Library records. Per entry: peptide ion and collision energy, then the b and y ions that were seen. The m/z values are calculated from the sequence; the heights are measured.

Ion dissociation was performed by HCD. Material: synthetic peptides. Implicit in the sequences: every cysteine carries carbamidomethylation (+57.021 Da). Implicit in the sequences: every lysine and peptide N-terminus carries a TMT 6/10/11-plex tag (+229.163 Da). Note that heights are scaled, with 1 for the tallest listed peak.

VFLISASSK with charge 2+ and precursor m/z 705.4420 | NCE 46
(329.239, 1.000) <b(1)+>; (376.276, 0.160) <y(1)+>; (463.308, 0.120) <y(2)+>; (476.307, 0.760) <b(2)+>;
(550.340, 0.110) <y(3)+>; (589.391, 0.300) <b(3)+>; (621.377, 0.060) <y(4)+>; (702.475, 0.070) <b(4)+>;
(708.409, 0.110) <y(5)+>; (789.507, 0.040) <b(5)+>; (821.493, 0.040) <y(6)+>; (934.577, 0.010) <y(7)+>;
(1081.646, 0.010) <y(8)+>

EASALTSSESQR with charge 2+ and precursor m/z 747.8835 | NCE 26
(175.119, 0.640) <y(1)+>; (303.178, 0.090) <y(2)+>; (359.213, 0.890) <b(1)+>; (390.210, 1.000) <y(3)+>;
(430.250, 0.520) <b(2)+>; (517.282, 0.390) <b(3)+>; (519.252, 0.080) <y(4)+>; (588.319, 0.460) <b(4)+>;
(606.284, 0.120) <y(5)+>; (693.316, 0.290) <y(6)+>; (701.403, 0.660) <b(5)+>; (794.364, 0.460) <y(7)+>;
(802.451, 0.460) <b(6)+>; (889.483, 0.220) <b(7)+>; (907.448, 0.360) <y(8)+>; (976.515, 0.170) <b(8)+>;
(978.485, 0.340) <y(9)+>; (1065.517, 0.560) <y(10)+>; (1105.557, 0.930) <b(9)+>; (1136.554, 0.850) <y(11)+>;
(1192.589, 0.230) <b(10)+>; (1320.648, 0.300) <b(11)+>

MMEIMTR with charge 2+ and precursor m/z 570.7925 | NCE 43
(175.119, 0.700) <y(1)+>; (276.167, 0.080) <y(2)+>; (361.211, 0.270) <b(1)+>; (407.207, 0.100) <y(3)+>;
(492.251, 0.260) <b(2)+>; (520.291, 0.230) <y(4)+>; (621.294, 1.000) <b(3)+>; (649.334, 0.070) <y(5)+>;
(734.378, 0.360) <b(4)+>; (780.374, 0.100) <y(6)+>; (865.418, 0.140) <b(5)+>

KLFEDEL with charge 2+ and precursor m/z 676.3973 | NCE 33
(488.815, 0.190) <b(4)++>; (546.329, 1.000) <b(5)++>; (587.428, 0.040) <b(1)+>; (610.850, 0.470) <b(6)++>;
(700.512, 0.020) <b(2)+>; (847.581, 0.010) <b(3)+>; (976.623, 0.010) <b(4)+>; (1091.650, 0.010) <b(5)+>

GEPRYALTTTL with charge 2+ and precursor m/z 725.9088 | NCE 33
(132.102, 0.040) <y(1)+>; (233.150, 0.360) <y(2)+>; (287.192, 0.070) <b(1)+>; (334.197, 0.070) <y(3)+>;
(416.234, 1.000) <b(2)+>; (416.729, 0.040) <b(5)++>; (435.245, 0.040) <y(4)+>; (452.248, 0.070) <b(6)++>;
(508.790, 0.130) <b(7)++>; (559.314, 0.210) <b(8)++>; (609.838, 0.510) <b(9)++>; (660.361, 1.000) <b(10)++>;
(1016.573, 0.050) <b(7)+>; (1035.583, 0.690) <y(9)+>; (1117.620, 0.070) <b(8)+>; (1218.668, 0.070) <b(9)+>

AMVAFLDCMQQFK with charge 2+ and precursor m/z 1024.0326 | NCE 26
(301.207, 0.590) <b(1)+>; (376.276, 0.850) <y(1)+>; (432.248, 0.610) <b(2)+>; (523.344, 0.430) <y(2)+>;
(531.316, 1.000) <b(3)+>; (602.353, 0.760) <b(4)+>; (651.403, 0.320) <y(3)+>; (749.422, 0.600) <b(5)+>;
(779.461, 0.290) <y(4)+>; (862.506, 0.440) <b(6)+>; (910.502, 0.190) <y(5)+>; (977.533, 0.730) <b(7)+>;
(1070.532, 0.670) <y(6)+>; (1137.563, 0.150) <b(8)+>; (1185.559, 0.330) <y(7)+>; (1298.643, 0.150) <y(8)+>;
(1396.662, 0.100) <b(10)+>; (1445.712, 0.160) <y(9)+>; (1516.749, 0.230) <y(10)+>

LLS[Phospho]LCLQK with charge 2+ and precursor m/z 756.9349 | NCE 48
(343.254, 1.000) <b(1)+>; (376.276, 0.450) <y(1)+>; (456.338, 0.300) <b(2)+>; (504.334, 0.200) <y(2)+>;
(617.418, 0.080) <y(3)+>; (777.449, 0.070) <y(4)+>; (890.533, 0.020) <y(5)+>

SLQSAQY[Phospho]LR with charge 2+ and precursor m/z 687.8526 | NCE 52
(175.119, 1.000) <y(1)+>; (288.203, 0.180) <y(2)+>; (317.202, 0.860) <b(1)+>; (430.286, 0.480) <b(2)+>;
(531.233, 0.050) <y(3)+>; (558.345, 0.430) <b(3)+>; (645.377, 0.320) <b(4)+>; (659.291, 0.010) <y(4)+>;
(716.414, 0.130) <b(5)+>; (730.328, 0.020) <y(5)+>; (817.360, 0.020) <y(6)+>; (844.473, 0.050) <b(6)+>

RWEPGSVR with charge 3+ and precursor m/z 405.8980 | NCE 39
(175.119, 0.590) <y(1)+>; (193.639, 0.210) <b(1)++>; (258.150, 0.200) <y(5)++>; (274.187, 0.040) <y(2)+>;
(286.679, 0.050) <b(2)++>; (351.200, 0.430) <b(3)++>; (361.219, 0.110) <y(3)+>; (386.271, 0.130) <b(1)+>;
(399.727, 0.050) <b(4)++>; (418.241, 0.510) <y(4)+>; (428.237, 0.210) <b(5)++>; (471.753, 0.290) <b(6)++>;
(515.294, 1.000) <y(5)+>; (521.288, 0.060) <b(7)++>; (572.351, 0.010) <b(2)+>; (644.336, 0.040) <y(6)+>;
(701.393, 0.020) <b(3)+>; (830.416, 0.060) <y(7)+>; (855.467, 0.020) <b(5)+>; (942.500, 0.020) <b(6)+>